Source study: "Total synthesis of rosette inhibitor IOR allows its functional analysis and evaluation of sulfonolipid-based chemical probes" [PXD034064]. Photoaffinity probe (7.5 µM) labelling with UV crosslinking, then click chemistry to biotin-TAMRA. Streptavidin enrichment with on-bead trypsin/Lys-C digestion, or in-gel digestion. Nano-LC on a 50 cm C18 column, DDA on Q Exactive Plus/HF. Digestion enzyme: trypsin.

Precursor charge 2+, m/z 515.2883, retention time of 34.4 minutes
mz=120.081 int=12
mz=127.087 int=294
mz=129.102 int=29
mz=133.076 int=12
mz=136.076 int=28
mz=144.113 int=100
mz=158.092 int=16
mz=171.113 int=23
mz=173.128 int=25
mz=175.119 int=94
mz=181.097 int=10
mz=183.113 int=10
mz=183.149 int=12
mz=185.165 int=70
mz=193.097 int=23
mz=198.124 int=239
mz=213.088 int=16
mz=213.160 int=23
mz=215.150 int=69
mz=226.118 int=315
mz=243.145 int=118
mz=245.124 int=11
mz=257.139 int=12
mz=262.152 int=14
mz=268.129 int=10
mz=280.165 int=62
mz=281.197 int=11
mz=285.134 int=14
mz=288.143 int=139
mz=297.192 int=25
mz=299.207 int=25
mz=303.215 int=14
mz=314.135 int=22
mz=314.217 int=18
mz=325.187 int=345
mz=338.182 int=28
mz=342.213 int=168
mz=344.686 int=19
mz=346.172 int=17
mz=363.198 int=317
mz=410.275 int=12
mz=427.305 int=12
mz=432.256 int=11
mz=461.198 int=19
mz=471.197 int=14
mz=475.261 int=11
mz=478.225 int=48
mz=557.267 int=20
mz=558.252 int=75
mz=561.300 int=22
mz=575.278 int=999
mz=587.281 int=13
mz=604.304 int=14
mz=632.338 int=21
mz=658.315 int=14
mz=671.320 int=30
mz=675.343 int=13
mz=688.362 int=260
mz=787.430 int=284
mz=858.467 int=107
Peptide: K[Carbamyl]AVIPDTSR
Reliability: 0.80
Alternatives: [Carbamyl]-KAVIPDTSR [0.05]
Organism: Salpingoeca rosetta
Measured neutral mass: 1028.562 Da
What each peak is, assuming the first: 575.28 y5; 325.19 b3-NH3; 363.20 y3; 226.12 b2-NH3; 787.43 y7; 688.36 y6; 342.21 b3; 288.14 y5++; 243.15 b2; 858.47 y8; 144.11 a1; 175.12 y1; 558.25 y5-NH3; 185.17 int. VI-CO; 215.15 a2; 478.23 y4; 171.11 int. AV; 213.16 int. VI; 314.14 int. PDT; 557.27 y5-H2O; 344.69 y6++; 461.20 y4-NH3; 314.22 a3; 346.17 y3-NH3; 213.09 int. PD; 158.09 y1-NH3; 262.15 y2; 245.12 y2-NH3